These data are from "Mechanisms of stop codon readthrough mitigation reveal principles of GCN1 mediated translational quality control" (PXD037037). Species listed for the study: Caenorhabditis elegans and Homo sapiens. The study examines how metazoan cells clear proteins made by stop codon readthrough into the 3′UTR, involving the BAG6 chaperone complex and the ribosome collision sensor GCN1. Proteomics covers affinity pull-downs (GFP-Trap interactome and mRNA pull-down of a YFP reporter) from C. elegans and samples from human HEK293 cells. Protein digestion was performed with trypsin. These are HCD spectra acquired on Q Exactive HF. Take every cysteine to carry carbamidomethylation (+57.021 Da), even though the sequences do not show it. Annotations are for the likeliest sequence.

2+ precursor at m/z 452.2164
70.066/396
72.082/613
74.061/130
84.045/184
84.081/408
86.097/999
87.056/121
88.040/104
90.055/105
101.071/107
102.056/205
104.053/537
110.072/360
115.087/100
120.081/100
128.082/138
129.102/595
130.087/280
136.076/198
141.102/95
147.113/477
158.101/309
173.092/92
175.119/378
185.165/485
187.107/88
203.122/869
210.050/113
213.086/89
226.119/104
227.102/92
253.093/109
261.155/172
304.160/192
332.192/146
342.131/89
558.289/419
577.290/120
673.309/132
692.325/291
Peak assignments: {"70.066": "imm(P)", "72.082": "imm(V)", "84.045": "imm(E-H2O)", "84.081": "imm(K-NH3)", "87.056": "imm(N)", "88.040": "imm(D)", "102.056": "imm(E)", "104.053": "imm(M)", "129.102": "y1-H2O", "130.087": "y1-NH3", "147.113": "y1", "203.122": "a2", "261.155": "y2", "332.192": "y3", "342.131": "int DPE", "558.289": "y5", "673.309": "y6"}
Match: MVDPEANK, near certain
Elemental formula: C37H62N10O14S
Calculated monoisotopic mass: 902.4168 Da
Error: +1.6 ppm
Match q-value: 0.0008
Protein match: ATPase asna-1 (asna-1, P30632)
Protein positions: 334-341
Measured neutral mass: 902.418 Da
Order not fixed by the main ion series: M1-V2, P4-E5